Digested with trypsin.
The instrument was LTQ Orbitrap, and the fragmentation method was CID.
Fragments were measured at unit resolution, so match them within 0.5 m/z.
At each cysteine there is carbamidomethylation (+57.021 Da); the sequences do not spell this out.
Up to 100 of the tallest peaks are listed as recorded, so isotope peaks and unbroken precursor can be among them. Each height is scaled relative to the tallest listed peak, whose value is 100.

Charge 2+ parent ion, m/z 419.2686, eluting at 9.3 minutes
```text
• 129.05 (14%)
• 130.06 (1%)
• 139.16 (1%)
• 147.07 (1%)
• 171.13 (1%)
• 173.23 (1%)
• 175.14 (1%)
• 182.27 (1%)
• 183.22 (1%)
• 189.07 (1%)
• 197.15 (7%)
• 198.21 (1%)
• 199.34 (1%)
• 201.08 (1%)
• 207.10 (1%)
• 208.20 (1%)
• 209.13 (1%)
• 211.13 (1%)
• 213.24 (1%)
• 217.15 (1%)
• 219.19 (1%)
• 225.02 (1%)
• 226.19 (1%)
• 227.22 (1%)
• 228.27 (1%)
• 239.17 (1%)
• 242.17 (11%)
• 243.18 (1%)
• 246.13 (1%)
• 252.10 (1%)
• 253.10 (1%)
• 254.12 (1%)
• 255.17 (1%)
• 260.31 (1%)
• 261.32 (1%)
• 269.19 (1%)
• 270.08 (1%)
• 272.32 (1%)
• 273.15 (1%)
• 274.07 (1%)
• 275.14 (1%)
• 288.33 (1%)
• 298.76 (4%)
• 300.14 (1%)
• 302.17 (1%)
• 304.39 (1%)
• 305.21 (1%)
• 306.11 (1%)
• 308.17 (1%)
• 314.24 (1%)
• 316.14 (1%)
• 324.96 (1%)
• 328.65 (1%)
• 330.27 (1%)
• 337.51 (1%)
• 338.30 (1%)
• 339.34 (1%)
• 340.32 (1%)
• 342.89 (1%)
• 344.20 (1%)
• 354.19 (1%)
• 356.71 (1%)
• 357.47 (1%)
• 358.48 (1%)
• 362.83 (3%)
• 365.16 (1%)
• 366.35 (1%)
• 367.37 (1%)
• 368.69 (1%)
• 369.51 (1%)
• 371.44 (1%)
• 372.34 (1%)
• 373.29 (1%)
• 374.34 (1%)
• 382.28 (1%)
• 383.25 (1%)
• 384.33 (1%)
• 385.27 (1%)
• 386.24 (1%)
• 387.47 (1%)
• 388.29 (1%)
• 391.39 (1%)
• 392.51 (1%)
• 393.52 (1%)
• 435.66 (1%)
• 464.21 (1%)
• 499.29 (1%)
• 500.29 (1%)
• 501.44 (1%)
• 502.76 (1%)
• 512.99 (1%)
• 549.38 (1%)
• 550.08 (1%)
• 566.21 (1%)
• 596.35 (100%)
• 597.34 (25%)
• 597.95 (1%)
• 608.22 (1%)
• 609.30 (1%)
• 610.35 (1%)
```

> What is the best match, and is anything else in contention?
IKPINPR, near certain

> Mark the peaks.
242.17 [b2] | 298.76 [y5^2] | 362.83 [y6^2] | 596.35 [y5] | 597.34 [y5+i]

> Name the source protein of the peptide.
Vitamin K-dependent protein S (PROS1, P07225), residues 439 to 445.

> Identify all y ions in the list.
y5 and y6.